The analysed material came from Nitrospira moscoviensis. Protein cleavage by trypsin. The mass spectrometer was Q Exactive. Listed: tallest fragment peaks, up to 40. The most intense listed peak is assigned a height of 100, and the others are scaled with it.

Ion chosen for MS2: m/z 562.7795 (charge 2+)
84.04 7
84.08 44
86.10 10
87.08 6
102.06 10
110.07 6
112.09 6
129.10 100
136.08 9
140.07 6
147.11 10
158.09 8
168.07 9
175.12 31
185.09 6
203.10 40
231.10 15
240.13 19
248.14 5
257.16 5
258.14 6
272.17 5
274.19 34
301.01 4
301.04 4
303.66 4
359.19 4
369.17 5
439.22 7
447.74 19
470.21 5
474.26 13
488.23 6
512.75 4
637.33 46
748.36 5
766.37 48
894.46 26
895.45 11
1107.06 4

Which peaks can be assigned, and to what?
y1 +R (175.12) | y2 +V (274.19) | y4 +AE (474.26) | y5 +Y (637.33) | y6 +E (766.37) | y7 +K (894.46) | y7(2+) (447.74) | b2 +TE (231.10) | b3 +K (359.19) | b4 +E (488.23) | y1-17 (158.09) | y2-17 (257.16) | y6-18 (748.36) | y7-17(2+) (439.22) | a2 (203.10) | EK-18 internal (240.13) | EK internal (258.14) | imm(E-18) (84.04) | imm(K-17) (84.08) | imm(E) (102.06) | imm(R-17) (112.09) | imm(Y) (136.08)

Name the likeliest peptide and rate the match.
1. TEKEYAEVR (99%)

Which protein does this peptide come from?
Putative ABC transporter, auxiliary component, ATP-dependent toluene efflux transporter (NITMOv2_0724, A0A0K2G898), residues 141 to 149.

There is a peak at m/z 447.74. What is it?
m/z 447.74, ion y7(2+), the last 7 residues (KEYAEVR), charge 2+.

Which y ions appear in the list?
y1, y2, y4, y5, y6 and y7.